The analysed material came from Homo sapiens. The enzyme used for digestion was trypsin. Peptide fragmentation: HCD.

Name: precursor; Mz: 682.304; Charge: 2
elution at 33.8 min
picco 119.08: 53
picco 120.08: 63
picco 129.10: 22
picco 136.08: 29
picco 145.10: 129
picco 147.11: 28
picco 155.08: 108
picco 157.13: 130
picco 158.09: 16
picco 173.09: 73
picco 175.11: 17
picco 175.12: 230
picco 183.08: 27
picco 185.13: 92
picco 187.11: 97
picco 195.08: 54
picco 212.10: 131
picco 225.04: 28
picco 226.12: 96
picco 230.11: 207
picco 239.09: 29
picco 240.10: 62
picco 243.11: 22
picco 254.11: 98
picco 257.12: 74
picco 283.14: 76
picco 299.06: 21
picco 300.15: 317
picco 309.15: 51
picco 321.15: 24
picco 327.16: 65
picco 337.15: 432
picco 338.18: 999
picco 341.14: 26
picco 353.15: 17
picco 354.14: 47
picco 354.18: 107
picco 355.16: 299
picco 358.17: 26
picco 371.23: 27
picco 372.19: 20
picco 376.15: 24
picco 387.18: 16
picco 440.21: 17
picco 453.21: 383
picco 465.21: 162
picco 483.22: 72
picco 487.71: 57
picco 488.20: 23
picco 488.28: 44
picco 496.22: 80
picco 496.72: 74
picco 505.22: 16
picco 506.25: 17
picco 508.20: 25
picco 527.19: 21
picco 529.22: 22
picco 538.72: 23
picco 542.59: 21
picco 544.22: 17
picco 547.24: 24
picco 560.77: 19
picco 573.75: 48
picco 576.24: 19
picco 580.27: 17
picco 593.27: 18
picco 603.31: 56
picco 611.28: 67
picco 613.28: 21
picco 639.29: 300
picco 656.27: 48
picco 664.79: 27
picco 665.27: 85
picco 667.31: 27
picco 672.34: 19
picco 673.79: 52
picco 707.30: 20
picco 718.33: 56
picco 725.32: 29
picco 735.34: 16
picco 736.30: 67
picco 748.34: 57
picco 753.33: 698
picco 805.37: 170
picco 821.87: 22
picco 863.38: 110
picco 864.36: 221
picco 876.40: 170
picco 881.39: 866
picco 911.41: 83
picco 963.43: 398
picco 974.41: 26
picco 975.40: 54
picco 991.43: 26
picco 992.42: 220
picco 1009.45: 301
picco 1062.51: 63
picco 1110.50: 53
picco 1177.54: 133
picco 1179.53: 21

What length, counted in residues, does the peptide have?
11 residues.

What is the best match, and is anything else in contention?
(-17.03)-QAATQQNWDYR, probability 99%

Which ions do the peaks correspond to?
338.18 y2 | 881.39 y6 | 753.33 y5 | 337.15 b4-H2O | 453.21 y3 | 1009.45 y7 | 639.29 y4 | 355.16 b4 | 175.12 y1 | 864.36 y6-NH3 | 992.42 y7-NH3 | 230.11 int. TQ | 465.21 b5-H2O | 212.10 int. TQ-H2O | 145.10 int. AT-CO | 863.38 y6-H2O | 155.08 a2 | 254.11 b3 | 226.12 a3 | 496.22 y7-H2O++ | 257.12 int. QQ | 496.72 y7-NH3++ | 173.09 int. AT | 483.22 b5 | 611.28 b6 | 736.30 y5-NH3 | 327.16 a4 | 1110.50 y8 | 673.79 p-NH3++ | 136.08 immonium Y | 725.32 b7 | 183.08 b2 | 991.43 y7-H2O | 358.17 int. TQQ | 321.15 y2-NH3 | 547.24 y8-NH3++ | 243.11 int. QN | 372.19 int. AATQ | 593.27 b6-H2O | 544.22 int. QNWD | 158.09 y1-NH3 | 505.22 y7++

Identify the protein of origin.
DDB1- and CUL4-associated factor 11 (DCAF11, Q8TEB1), residues 398 to 408.

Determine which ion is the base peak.
The m/z 338.18 peak is y2, meaning the last 2 residues (YR), charge 1+.

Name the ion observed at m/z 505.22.
m/z 505.22 represents y7++, namely the last 7 residues (QQNWDYR), charge 2+.

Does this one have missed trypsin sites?
No, none.